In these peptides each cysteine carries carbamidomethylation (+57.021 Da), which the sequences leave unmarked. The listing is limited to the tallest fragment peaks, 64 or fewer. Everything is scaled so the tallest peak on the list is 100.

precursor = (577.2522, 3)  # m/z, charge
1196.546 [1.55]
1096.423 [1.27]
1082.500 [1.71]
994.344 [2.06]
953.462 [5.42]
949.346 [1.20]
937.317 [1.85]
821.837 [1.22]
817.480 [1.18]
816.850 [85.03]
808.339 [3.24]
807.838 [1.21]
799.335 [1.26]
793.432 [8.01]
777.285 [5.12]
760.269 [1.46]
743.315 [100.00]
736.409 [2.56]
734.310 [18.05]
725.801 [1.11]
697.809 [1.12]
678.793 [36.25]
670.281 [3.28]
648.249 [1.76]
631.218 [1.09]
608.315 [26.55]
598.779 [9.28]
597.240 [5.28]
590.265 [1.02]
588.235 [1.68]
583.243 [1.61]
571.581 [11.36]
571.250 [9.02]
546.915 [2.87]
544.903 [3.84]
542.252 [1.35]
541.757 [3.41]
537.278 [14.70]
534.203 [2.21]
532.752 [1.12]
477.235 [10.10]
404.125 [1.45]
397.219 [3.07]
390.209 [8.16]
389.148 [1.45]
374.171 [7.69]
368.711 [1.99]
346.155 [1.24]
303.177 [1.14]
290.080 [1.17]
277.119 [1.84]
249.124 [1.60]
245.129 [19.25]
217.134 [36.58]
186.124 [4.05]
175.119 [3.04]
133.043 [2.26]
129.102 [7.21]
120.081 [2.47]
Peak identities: 175.119 (y1), 303.177 (y2), 390.209 (y3), 537.278 (y4), 608.315 (y5), 736.409 (y6), 368.711 (y6 2+), 793.432 (y7), 397.219 (y7 2+), 953.462 (y8), 477.235 (y8 2+), 1082.500 (y9), 541.757 (y9 2+), 1196.546 (y10), 598.779 (y10 2+), 678.793 (y11 2+), 743.315 (y12 2+), 816.850 (y13 2+), 544.903 (y13 3+), 245.129 (b2), 374.171 (b3), 534.203 (b4), 648.249 (b5), 777.285 (b6), 937.317 (b7), 994.344 (b8), 597.240 (b10 2+), 532.752 (y9-H2O 2+), 590.265 (y10-NH3 2+), 670.281 (y11-NH3 2+), 734.310 (y12-H2O 2+), 807.838 (y13-H2O 2+), 808.339 (y13-NH3 2+), 631.218 (b5-NH3), 588.235 (b10-H2O 2+), 217.134 (a2), 571.250 (precursor-H2O 3+), 571.581 (precursor-NH3 3+), 186.124 (int GK), 249.124 (int FE-CO), 277.119 (int FE), 290.080 (int EC), 346.155 (int CGK), 404.125 (int ECN), 120.081 (immonium F), 133.043 (immonium C(cam))
First choice: PFECNECGKAFSQR
How sure: 99%
Formula: C72H108N22O24S2; Precursor mass error: -0.0 ppm; Matched intensity: 95%; Bond coverage: 13 of 13

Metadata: Experimental condition: run type: standard. Fragmentation = HCD. Sample: chemically synthesised peptides.